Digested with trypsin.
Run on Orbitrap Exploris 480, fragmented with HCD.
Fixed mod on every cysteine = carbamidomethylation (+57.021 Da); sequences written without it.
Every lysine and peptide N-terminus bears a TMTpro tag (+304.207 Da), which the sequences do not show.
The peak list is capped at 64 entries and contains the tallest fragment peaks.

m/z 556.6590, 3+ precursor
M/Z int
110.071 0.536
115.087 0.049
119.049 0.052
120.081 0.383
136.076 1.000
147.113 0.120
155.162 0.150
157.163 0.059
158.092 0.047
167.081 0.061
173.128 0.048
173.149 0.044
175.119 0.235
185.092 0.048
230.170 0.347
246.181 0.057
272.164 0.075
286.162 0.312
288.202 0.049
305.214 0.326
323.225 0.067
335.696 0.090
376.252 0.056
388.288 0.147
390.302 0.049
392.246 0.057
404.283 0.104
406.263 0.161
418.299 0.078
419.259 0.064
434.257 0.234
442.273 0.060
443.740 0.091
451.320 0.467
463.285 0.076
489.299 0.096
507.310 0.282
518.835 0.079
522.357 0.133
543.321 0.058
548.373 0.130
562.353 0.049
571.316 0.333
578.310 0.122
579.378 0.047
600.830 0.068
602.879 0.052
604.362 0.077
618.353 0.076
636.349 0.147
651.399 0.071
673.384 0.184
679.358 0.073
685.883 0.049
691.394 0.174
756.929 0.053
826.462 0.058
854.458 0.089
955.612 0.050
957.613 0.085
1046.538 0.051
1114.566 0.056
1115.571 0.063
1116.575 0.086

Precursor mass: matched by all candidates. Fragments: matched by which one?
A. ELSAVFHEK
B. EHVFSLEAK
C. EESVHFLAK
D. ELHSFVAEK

B fits best. Matched b and y ions per candidate: 2 for A, 7 for B, 4 for C and 3 for D.

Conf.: 0.98
Peak labels:
110.071	H immonium
120.081	F immonium
286.162	b2^2+
305.214	tag ion
335.696	b3^2+
406.263	a1
434.257	b1
443.740	b5-H2O^2+
451.320	y1
522.357	y2
543.321	a2
571.316	b2
651.399	y3